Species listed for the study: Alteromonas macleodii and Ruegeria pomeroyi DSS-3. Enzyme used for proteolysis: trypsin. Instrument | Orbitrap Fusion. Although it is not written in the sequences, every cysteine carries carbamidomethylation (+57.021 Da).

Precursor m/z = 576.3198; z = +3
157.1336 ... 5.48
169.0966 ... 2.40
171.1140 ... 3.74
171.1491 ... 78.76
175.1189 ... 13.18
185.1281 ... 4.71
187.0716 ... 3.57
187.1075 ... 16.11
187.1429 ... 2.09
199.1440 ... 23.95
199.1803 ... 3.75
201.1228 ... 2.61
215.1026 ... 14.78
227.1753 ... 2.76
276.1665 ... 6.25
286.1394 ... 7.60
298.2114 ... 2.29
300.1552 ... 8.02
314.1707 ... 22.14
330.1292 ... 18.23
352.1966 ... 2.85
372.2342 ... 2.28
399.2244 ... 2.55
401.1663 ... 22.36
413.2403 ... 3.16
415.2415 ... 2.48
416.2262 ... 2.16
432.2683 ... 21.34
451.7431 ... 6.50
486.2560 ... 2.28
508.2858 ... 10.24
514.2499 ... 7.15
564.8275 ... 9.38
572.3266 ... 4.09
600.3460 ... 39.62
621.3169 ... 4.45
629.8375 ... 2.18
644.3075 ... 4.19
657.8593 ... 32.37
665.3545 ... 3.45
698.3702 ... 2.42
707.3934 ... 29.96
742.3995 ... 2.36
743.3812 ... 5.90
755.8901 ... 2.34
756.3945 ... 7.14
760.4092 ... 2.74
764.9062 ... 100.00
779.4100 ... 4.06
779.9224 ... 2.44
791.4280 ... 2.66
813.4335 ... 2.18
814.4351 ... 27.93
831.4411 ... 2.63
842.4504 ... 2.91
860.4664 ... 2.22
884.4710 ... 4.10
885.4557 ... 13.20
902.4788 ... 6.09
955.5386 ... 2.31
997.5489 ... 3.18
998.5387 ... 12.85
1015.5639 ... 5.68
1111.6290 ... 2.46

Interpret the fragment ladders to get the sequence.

Precursor record: m/z 576.3198 | charge 3+ | neutral mass 1725.938 Da.

From the C-terminus, the y series, with water plus one proton (19.018) as its origin:
y1 175.1189: +156.1011 = R
y2 276.1665: +101.0476 = T
y3 432.2683: +156.1018 = R
y? 760.4092: +328.1409 = a gap (residues unknown)
y? 831.4411: +71.0319 = A
y? 902.4788: +71.0377 = A
y? 1015.5639: +113.0851 = L/I
Remaining mass between the last y ion and MH+: 711.38 = a gap (residues unknown)

From the N-terminus, the b series, with one proton (1.007) as its origin:
b2 199.1440: +198.1367 = tentatively V + V
b3 314.1707: +115.0267 = D
b4 413.2403: +99.0696 = V

From b 413.2403, y 1015.5639 and the neutral mass: 299.15 = maybe L/I + W; order not shown

Partial sequence: <gap 198.1367>DV<gap 299.15>LAA<gap 328.1409>RTR. Leu and Ile weigh the same, so both are written L.

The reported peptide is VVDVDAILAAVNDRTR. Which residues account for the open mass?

The gap of 198.1367 is VV, calculated 198.137.
The gap of 299.15 is DAI, calculated 299.148.
The gap of 328.1409 is VND, calculated 328.138.
Peptide mass: 1725.937 Da (calculated).

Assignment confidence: 0.99
Annotation: 764.9062 y14(2+) | 171.1491 a2 | 600.3460 y11(2+) | 657.8593 y12(2+) | 707.3934 y13(2+) | 814.4351 y15(2+) | 199.1440 b2 | 401.1663 DVDA internal | 314.1707 b3 | 432.2683 y3 | 330.1292 DVD internal | 187.1075 VD-28 internal | 215.1026 VD internal | 885.4557 y8-17 | 175.1189 y1 | 998.5387 y9-17 | 508.2858 y9(2+) | 564.8275 y10(2+) | 300.1552 DAI internal | 286.1394 VDA internal | 756.3945 y14-17(2+) | 451.7431 y8(2+) | 276.1665 y2 | 902.4788 y8 | 743.3812 y6-17 | 1015.5639 y9 | 157.1336 AI-28 internal | 185.1281 AI internal | 644.3075 y5-17 | 884.4710 y8-18 | 199.1803 IL-28 internal | 171.1140 AV internal | 187.0716 DA internal | 997.5489 y9-18 | 413.2403 b4 | 227.1753 IL internal | 760.4092 y6 | 831.4411 y7 | 399.2244 VDAI internal | 415.2415 y3-17 | 1111.6290 y10-17 | 742.3995 y6-18 | 298.2114 AIL internal | 813.4335 y7-18 | 416.2262 y7(2+)